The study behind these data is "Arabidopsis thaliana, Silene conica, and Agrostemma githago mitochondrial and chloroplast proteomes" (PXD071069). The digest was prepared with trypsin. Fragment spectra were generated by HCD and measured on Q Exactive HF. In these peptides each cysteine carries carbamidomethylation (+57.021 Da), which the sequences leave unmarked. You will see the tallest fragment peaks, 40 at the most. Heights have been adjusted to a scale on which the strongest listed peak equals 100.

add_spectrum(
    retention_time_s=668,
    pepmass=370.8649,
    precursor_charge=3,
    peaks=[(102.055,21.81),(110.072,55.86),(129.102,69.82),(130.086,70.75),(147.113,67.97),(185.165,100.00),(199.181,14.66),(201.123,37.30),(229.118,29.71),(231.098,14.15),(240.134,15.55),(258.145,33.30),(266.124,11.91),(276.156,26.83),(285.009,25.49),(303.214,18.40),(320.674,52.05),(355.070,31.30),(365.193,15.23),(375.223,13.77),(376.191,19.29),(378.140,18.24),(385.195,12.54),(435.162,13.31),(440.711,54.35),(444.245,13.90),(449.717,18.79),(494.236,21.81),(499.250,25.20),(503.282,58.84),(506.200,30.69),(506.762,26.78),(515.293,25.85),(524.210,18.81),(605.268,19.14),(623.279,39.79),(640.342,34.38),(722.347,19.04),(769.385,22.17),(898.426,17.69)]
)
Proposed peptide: LVEEHGAVEK, near certain
PTMs: none; Formula: C48H79N13O17; Monoisotopic mass: 1109.5717 Da; Explained intensity: 70%; Residues the ladder does not order: G6-A7
Ion assignments:
- immonium E, 102.06
- immonium H, 110.07
- y1-H2O, 129.10
- y1-NH3, 130.09
- y1, 147.11
- a2, 185.17
- int VE-CO, 201.12
- int VE, 229.12
- y2-H2O, 258.15
- int HGA, 266.12
- y2, 276.16
- y6++, 320.67
- prec-NH3+++, 365.19
- y3, 375.22
- y7-H2O++, 376.19
- y7++, 385.20
- y8-H2O++, 440.71
- y8++, 449.72
- y9++, 499.25
- y5, 503.28
- y6, 640.34
- y7, 769.39
- y8, 898.43